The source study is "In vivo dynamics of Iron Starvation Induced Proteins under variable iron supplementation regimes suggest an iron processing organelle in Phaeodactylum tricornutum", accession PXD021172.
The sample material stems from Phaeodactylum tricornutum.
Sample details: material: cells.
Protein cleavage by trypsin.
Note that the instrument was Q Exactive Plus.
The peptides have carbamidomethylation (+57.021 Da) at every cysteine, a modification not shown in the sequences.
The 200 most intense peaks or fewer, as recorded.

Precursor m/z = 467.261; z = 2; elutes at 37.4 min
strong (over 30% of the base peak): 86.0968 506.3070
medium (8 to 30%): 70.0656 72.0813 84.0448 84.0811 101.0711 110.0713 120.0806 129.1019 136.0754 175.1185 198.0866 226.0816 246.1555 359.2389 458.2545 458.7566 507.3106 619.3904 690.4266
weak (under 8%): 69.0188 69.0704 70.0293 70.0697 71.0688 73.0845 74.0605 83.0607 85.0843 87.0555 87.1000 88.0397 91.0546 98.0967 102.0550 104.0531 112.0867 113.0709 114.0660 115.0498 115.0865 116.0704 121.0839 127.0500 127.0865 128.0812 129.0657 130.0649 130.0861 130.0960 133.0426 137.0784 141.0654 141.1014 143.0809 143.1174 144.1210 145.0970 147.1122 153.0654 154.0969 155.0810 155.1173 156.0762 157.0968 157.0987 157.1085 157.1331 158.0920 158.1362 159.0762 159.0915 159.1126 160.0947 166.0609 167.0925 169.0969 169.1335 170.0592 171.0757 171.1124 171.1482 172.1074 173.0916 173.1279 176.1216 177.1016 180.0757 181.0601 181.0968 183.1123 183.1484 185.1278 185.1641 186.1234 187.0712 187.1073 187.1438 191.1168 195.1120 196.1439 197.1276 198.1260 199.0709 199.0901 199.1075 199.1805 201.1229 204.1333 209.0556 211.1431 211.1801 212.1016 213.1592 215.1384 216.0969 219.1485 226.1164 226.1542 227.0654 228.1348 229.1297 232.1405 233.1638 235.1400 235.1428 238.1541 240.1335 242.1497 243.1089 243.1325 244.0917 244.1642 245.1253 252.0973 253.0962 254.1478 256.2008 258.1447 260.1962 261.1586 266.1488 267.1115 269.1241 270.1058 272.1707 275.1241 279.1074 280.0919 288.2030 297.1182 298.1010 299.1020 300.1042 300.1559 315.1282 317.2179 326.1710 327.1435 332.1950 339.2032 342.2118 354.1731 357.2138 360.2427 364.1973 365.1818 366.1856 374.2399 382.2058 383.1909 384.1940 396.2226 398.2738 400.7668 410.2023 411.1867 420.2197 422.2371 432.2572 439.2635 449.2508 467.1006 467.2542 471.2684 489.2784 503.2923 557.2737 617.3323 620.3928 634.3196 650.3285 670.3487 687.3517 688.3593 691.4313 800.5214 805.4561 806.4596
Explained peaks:
y1 175.1185
y2 246.1555
y3 359.2389
y4 506.3070
y5 619.3904
y6 690.4266
y7 805.4561
b2 244.0917
b3 315.1282
y1-H2O 157.1085
y1-NH3 158.0920
y2-NH3 229.1297
y3-NH3 342.2118
y4-NH3 489.2784
b2-H2O 226.0816
b2-NH3 227.0654
b3-H2O 297.1182
b3-NH3 298.1010
b4-H2O 410.2023
b4-NH3 411.1867
b5-H2O 557.2737
b6-H2O 670.3487
a1 101.0711
a2 216.0969
prec-H2O++ 458.2545
internal-AI-CO 157.1331
internal-DA-CO 159.0762
internal-AI 185.1278
internal-DA 187.0712
internal-IF-CO 233.1638
internal-IF 261.1586
internal-DAI 300.1559
internal-AIF 332.1950
internal-IFI 374.2399
imm(Q-NH3) 84.0448
imm(L/I) 86.0968
imm(D) 88.0397
imm(R-NH3) 112.0867
imm(F) 120.0806
imm(L/I) isotope 87.1000
imm(F) isotope 121.0839
internal-AI-CO isotope 158.1362
y1 isotope 176.1216
b3-NH3 isotope 299.1020
y3 isotope 360.2427
prec-H2O++ isotope 458.7566
y4 isotope 507.3106
y5 isotope 620.3928
y6 isotope 691.4313
y7 isotope 806.4596
Peptide matches: {"QDAIFIAR": "firm, 99%"}
Molecular formula: C42H68N12O12 | Calculated mass: 932.5080 Da | Share of listed intensity explained: 59% | Bonds covered: 7 of 7 | Source protein: Small ribosomal subunit protein uS17 N-terminal domain-containing protein (PHATRDRAFT_28562, B7G2U6) | Species: Phaeodactylum tricornutum | Observed mass: 932.507 Da | Residues whose order the peaks leave open: none